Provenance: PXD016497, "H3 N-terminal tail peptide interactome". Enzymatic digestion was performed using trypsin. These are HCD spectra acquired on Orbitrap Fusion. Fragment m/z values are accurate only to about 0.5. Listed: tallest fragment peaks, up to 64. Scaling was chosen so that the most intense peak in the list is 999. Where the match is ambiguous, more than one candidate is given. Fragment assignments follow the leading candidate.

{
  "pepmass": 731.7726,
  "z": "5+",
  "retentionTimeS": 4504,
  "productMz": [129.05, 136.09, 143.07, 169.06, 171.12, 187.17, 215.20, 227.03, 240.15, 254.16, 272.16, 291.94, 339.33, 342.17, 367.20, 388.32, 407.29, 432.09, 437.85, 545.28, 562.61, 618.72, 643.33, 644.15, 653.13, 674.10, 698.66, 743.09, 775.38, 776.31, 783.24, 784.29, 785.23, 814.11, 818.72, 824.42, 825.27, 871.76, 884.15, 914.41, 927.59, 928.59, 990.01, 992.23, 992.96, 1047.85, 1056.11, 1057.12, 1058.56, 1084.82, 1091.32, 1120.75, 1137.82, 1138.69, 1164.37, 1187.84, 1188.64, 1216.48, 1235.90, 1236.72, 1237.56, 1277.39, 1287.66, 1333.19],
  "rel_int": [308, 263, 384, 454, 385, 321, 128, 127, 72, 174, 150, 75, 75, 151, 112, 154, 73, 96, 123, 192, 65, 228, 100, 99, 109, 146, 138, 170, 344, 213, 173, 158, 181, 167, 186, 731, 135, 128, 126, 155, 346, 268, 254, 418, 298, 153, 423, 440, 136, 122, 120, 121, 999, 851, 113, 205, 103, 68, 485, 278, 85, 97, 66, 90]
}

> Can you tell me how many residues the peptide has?
Its length is 32 residues.

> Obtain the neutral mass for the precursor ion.
A neutral mass of 3653.827 Da follows from (m/z − 1.00728) × 5.

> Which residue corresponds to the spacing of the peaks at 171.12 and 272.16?
A difference of 101.04 is observed; it matches threonine (T), residue mass 101.05.

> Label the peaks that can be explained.
432.09 -> y3, 545.28 -> y4, 775.38 -> y6, 388.32 -> y6++, 437.85 -> y7++, 1058.56 -> y9, 1187.84 -> y10, 927.59 -> y15++, 992.23 -> y16++, 1056.11 -> y17++, 1137.82 -> y18++, 1235.90 -> y20++, 824.42 -> y20+++, 171.12 -> b2, 272.16 -> b3, 254.16 -> b3-H2O, 367.20 -> b4-H2O, 143.07 -> a2, 643.33 -> a7, 136.09 -> Imm-Y, 776.31 -> y6 iso1, 1188.64 -> y10 iso1

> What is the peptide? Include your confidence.
* VATIGTKPDSNTPVYQESYERMEALVTELKER 99%

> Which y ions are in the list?
y3, y4, y6, y7, y9, y10, y15, y16, y17, y18 and y20.